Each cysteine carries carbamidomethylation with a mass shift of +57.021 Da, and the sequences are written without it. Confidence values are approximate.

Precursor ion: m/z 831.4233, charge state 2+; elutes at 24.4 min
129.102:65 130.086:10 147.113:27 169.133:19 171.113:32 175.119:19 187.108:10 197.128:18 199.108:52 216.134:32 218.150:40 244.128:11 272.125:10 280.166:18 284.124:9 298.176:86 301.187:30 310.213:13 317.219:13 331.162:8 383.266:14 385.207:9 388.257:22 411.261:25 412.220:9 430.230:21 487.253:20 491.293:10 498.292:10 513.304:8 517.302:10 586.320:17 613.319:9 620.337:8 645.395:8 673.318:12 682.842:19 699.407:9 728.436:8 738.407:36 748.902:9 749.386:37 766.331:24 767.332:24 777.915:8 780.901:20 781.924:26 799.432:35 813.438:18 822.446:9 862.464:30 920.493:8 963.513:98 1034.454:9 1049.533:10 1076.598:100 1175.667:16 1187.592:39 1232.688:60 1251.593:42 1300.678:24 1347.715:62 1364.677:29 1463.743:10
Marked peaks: 129.102 (y1-H2O); 130.086 (y1-NH3); 147.113 (y1); 171.113 (a2); 199.108 (b2); 218.150 (y2); 280.166 (b3-H2O); 298.176 (b3); 310.213 (PVL internal); 317.219 (y3); 383.266 (a4); 388.257 (y4); 411.261 (b4); 498.292 (b5); 517.302 (y5); 613.319 (b6); 645.395 (y6); 673.318 (b12++); 682.842 (y12++); 728.436 (y7-CH4SO); 748.902 (y14-CH4SO++); 780.901 (y14++); 920.493 (y8); 1049.533 (y9); 1187.592 (y11-CH4SO); 1251.593 (y11); 1300.678 (y12-CH4SO); 1364.677 (y12); 1463.743 (y13)
Top hit: TPVLSDEQM[+15.9949]KEAVAK 0.99
PTMs: oxidation on M9; Formula: C70H120N18O26S; Calculated mass: 1660.8342 Da; Share of listed intensity explained: 44%; Protein: Small ribosomal subunit protein bS6 (rpsF, A0A0H5BL28); Neutral mass: 1660.832 Da; Specificity: one end was not made by the enzyme

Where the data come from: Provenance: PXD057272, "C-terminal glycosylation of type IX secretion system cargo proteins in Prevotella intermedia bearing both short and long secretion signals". Sample from Prevotella intermedia ATCC 25611 = DSM 20706. Sample conditions: strain: ATCC 25611; medium: brain-heart infusion and tryptic soy broth with hemin, vitamin K and cysteine; time: 24 h growth. Protein cleavage by trypsin. The peptides were measured on Orbitrap Fusion Lumos.